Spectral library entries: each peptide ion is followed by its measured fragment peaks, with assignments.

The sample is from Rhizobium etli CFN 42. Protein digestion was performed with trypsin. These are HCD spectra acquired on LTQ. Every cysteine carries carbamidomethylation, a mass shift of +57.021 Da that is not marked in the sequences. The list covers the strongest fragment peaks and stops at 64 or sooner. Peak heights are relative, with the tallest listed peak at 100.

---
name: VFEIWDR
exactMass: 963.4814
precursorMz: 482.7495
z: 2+
mz_array: [718.3549,219.1503,120.0815,865.4241,589.3120,476.2275,175.1199,247.1453,700.3445,277.1197,129.1109,178.2659,376.1887,249.1246,459.2005,290.1475,470.3109,159.0925,136.0765,186.1247,370.2113,249.1610,197.1294,299.2177,215.1399,572.3231,370.2536,211.1452,273.1208,442.1743,327.2036,693.3585,327.2852,214.1194,598.3370,396.2276,207.1138,412.3012,158.0934,178.2561,342.2164,183.1505,390.2039,110.0721,433.2158,829.4013,235.6590,302.1151,464.2438,845.4739,863.4813,300.1723,659.3433,400.2330,243.1355,729.4643,247.1130,455.3021,299.1733,322.1894,616.3817,295.1598,612.3353]
intensity_array: [100.0,71.6,49.2,45.9,45.3,27.9,26.3,26.0,13.8,11.2,11.2,10.8,8.1,6.8,6.3,5.2,5.1,4.6,3.3,3.2,3.0,2.8,2.7,2.7,2.6,2.4,2.4,2.4,2.3,2.1,2.0,2.0,2.0,1.9,1.8,1.7,1.7,1.7,1.7,1.6,1.6,1.6,1.5,1.5,1.4,1.4,1.4,1.4,1.3,1.3,1.3,1.3,1.2,1.2,1.2,1.2,1.1,1.1,1.1,1.1,1.1,1.0,1.0]
assignment: ["y5","a2","F immonium","y6","y4","y3","y1","b2","y5-18","internal-FE",null,null,"b3","internal-FE-28","y3-17","y2",null,"W immonium",null,null,null,null,null,null,"internal-EI-28",null,null,null,"y2-17",null,null,null,null,null,null,null,null,null,"y1-17",null,null,null,"internal-FEI",null,"y6^2",null,null,"internal-WD",null,null,null,"internal-IW",null,null,"internal-EI",null,null,null,null,null,null,"y4^2",null]
Reliability: firm